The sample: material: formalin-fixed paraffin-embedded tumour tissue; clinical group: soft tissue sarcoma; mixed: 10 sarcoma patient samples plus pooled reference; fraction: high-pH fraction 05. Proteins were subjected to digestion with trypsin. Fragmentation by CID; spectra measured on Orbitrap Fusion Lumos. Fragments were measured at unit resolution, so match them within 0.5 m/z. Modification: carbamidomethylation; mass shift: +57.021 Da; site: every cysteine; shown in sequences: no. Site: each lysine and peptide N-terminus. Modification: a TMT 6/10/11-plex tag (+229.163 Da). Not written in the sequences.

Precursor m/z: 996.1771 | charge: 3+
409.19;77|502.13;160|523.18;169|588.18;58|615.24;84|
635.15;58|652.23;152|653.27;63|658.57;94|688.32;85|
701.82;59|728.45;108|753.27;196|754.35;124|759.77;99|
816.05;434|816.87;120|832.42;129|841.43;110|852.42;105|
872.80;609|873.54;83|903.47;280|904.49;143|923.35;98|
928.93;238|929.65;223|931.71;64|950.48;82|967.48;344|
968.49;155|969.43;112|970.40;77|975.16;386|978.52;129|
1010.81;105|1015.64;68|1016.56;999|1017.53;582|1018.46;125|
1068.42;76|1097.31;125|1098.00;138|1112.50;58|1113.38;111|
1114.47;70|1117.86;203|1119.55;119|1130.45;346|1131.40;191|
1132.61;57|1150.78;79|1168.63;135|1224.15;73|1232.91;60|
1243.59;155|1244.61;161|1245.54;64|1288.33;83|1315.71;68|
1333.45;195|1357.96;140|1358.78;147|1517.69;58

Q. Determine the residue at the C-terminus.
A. The residue is arginine (R).

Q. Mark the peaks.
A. 409.19 = y3, 523.18 = y4, 652.23 = y5, 753.27 = y6, 852.42 = y7, 967.48 = y8, 1130.45 = y9, 1243.59 = y10, 832.42 = b6, 903.47 = b7, 1016.56 = b8, 1244.61 = b10, 1315.71 = b11, 701.82 = b12 2+, 1517.69 = b13, 759.77 = b13 2+, 816.05 = b14 2+, 872.80 = b15 2+, 1010.81 = b17 2+, 1117.86 = b19 2+, 1333.45 = b23 2+, 635.15 = y5-NH3, 1112.50 = y9-H2O, 1113.38 = y9-NH3, 653.27 = y5 13C, 754.35 = y6 13C, 904.49 = b7 13C, 968.49 = y8 13C, 1017.53 = b8 13C, 1114.47 = y9-NH3 13C, 1131.40 = y9 13C, 1245.54 = b10 13C

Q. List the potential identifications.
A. GTETTLALPMASDLLLYDVTENSM(ox)R (secure)

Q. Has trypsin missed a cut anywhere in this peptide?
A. Missed sites: 0.

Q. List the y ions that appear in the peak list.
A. y3, y4, y5, y6, y7, y8, y9 and y10.

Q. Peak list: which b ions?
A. b6, b7, b8, b10, b11, b12, b13, b14, b15, b17, b19 and b23.

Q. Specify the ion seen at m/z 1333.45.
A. Identity of m/z 1333.45: b23 2+ - the first 23 residues (GTETTLALPMASDLLLYDVTENS), charge 2+.